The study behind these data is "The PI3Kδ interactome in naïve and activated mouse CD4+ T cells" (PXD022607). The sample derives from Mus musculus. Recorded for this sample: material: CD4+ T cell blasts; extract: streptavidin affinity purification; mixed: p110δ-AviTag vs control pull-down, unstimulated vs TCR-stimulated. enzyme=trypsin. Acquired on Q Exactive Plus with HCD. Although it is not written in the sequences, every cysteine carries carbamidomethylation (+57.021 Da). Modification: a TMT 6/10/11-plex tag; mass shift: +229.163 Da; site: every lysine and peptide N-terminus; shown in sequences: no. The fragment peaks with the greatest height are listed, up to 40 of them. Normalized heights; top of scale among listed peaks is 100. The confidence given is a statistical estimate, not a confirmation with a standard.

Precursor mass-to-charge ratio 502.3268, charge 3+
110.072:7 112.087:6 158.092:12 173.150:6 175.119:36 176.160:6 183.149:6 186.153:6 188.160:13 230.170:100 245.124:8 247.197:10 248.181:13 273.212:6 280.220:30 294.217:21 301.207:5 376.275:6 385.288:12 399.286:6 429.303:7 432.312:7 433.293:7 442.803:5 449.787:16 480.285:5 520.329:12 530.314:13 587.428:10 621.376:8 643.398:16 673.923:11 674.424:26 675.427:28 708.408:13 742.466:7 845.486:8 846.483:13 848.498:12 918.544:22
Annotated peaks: 230.170 [cleaved tag], 918.544 [y7+], 294.217 [b1++], 708.408 [y5+], 520.329 [y3+], 587.428 [b1+], 621.376 [y4+], 433.293 [y2+], 399.286 [b3++], 376.275 [y1+], 442.803 [b4++]
Proposed sequence: KPLSTSGK, 0.99
Modifications: only the fixed ones
Monoisotopic mass: 1503.9593 Da
Precursor error: -0.5 ppm
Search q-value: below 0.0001
Protein: Bromodomain-containing protein 3 (Brd3, Q8K2F0)
Protein's organism: Mus musculus
Residues whose order the peaks leave open: P2-L3